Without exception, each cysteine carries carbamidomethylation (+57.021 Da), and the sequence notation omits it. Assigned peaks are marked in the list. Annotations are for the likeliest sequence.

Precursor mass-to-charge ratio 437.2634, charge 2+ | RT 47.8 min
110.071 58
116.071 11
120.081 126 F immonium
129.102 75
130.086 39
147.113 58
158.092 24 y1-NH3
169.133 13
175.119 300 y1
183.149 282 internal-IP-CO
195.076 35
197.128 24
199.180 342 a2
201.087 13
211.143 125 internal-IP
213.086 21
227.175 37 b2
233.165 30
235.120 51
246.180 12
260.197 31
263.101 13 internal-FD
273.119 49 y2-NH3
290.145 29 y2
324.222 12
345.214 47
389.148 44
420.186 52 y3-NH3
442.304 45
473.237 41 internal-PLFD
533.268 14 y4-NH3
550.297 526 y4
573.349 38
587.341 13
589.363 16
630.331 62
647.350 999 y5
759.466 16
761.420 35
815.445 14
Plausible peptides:
* LIPLFDR (0.85)
Chemical formula: C42H68N10O10 | Mass error: +0.3 ppm | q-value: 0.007 | From protein: 10 kDa heat shock protein, mitochondrial (552531, A0A7M7RB30) | Location: 10-16 | Order taken from the database: L4-F5

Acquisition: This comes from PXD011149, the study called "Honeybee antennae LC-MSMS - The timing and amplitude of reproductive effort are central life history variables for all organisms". Sample organism: Apis mellifera. The protein sample was treated with trypsin for digestion. Acquisition was done on Q Exactive.